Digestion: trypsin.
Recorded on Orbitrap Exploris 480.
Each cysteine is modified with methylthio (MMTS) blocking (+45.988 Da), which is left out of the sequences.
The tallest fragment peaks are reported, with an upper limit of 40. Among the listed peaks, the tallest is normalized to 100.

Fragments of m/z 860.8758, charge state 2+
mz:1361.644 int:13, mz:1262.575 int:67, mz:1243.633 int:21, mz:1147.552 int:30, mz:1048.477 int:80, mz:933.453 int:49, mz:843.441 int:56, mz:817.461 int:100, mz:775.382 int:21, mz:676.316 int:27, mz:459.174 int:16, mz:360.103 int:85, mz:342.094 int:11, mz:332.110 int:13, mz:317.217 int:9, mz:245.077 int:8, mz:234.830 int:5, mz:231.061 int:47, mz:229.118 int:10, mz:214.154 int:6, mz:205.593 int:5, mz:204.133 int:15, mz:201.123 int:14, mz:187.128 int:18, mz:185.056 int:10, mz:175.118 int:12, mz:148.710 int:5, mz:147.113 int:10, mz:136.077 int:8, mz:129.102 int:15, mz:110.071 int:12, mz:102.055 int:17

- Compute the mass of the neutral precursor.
  Applying (m/z − 1.00728) × 2 yields 1719.737 Da.

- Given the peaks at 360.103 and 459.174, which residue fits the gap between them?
  Delta = 99.071; match: valine (V) (residue mass 99.068).

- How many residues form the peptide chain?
  A total of 16 residues.

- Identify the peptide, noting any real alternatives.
  - DDEVDVDGTVEDDLGK, probability 99%

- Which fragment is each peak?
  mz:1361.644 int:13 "y13", mz:1262.575 int:67 "y12", mz:1243.633 int:21 "unknown", mz:1147.552 int:30 "y11", mz:1048.477 int:80 "y10", mz:933.453 int:49 "y9", mz:843.441 int:56 "unknown", mz:817.461 int:100 "unknown", mz:775.382 int:21 "y7", mz:676.316 int:27 "y6", mz:459.174 int:16 "b4", mz:360.103 int:85 "b3", mz:342.094 int:11 "b3-H2O", mz:332.110 int:13 "a3", mz:317.217 int:9 "y3", mz:245.077 int:8 "internal-DE", mz:234.830 int:5 "unknown", mz:231.061 int:47 "b2", mz:229.118 int:10 "internal-EV", mz:214.154 int:6 "unknown", mz:205.593 int:5 "unknown", mz:204.133 int:15 "y2", mz:201.123 int:14 "internal-TV", mz:187.128 int:18 "unknown", mz:185.056 int:10 "unknown", mz:175.118 int:12 "unknown", mz:148.710 int:5 "unknown", mz:147.113 int:10 "y1", mz:136.077 int:8 "unknown", mz:129.102 int:15 "y1-H2O", mz:110.071 int:12 "unknown", mz:102.055 int:17 "imm(E)"

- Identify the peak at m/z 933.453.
  m/z 933.453 is due to y9, that is, the last 9 residues (GTVEDDLGK), charge 1+.

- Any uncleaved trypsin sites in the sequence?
  Zero.

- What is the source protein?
  Endoplasmin (EOD39_4574, A0A444UI11, Acipenser ruthenus), residues 4 to 19.

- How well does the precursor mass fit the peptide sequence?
  Using the theoretical m/z of 860.8734, one obtains an error of +2.8 ppm.